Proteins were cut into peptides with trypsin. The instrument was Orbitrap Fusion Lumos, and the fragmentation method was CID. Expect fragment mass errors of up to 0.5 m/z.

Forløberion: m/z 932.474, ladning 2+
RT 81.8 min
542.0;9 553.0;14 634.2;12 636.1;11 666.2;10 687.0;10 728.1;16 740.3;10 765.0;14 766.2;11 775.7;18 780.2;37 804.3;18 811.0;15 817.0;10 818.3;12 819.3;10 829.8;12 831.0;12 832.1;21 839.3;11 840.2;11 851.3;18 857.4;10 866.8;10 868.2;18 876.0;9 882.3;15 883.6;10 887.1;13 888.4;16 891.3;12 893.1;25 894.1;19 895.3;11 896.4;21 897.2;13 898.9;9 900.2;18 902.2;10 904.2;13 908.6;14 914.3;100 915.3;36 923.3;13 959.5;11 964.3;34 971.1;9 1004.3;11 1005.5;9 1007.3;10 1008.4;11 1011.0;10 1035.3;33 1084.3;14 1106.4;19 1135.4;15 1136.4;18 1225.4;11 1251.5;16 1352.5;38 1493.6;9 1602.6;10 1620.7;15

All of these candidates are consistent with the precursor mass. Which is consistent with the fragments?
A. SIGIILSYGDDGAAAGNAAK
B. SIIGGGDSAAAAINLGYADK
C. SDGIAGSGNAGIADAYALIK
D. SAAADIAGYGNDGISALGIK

B, SIIGGGDSAAAAINLGYADK.

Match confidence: 0.99
Matched peaks: y5 (553.0), y6 (666.2), b8 (687.0), y17^2 (775.7), y7 (780.2), y8 (893.1), b11 (900.2), precursor-H2O^2 (923.3), y9 (964.3), y10 (1035.3), b13 (1084.3), y11 (1106.4), y16 (1493.6), b18 (1602.6)